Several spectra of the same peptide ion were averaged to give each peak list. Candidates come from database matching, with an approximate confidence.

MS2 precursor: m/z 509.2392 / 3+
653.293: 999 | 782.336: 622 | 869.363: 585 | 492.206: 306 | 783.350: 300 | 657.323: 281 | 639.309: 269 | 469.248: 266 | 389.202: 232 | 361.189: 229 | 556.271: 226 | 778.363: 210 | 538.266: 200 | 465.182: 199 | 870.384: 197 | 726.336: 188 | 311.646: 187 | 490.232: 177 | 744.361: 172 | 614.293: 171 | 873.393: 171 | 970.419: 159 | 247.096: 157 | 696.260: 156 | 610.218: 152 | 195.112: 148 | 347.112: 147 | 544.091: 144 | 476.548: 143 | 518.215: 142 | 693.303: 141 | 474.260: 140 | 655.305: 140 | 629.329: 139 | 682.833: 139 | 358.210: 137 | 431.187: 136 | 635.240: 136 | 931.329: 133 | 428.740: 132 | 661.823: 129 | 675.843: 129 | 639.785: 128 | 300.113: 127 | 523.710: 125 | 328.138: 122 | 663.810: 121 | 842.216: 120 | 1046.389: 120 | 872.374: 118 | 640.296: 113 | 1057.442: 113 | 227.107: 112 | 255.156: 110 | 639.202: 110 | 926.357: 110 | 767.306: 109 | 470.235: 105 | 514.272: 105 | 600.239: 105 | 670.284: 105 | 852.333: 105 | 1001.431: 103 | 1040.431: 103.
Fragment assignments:
361.189,y2
490.232,y3
653.293,y4
782.336,y5
869.363,y6
970.419,y7
1057.442,y8
469.248,b4
556.271,b5
657.323,b6
744.361,b7
873.393,b8
852.333,y6-17
1040.431,y8-17
227.107,b2-17
538.266,b5-18
639.309,b6-18
640.296,b6-17
726.336,b7-18
629.329,a6
783.350,y5+i
Top candidate: SRPQSTSEYEWR
Est. probability: 0.99
Competing matches: none
Mods: none | Backbone bonds with an ion: 7 of 11 | Residues whose order the peaks leave open: S1-Q4, W11-R12

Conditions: Sampled organism(s): Zea mays. How were the ions fragmented? By CID.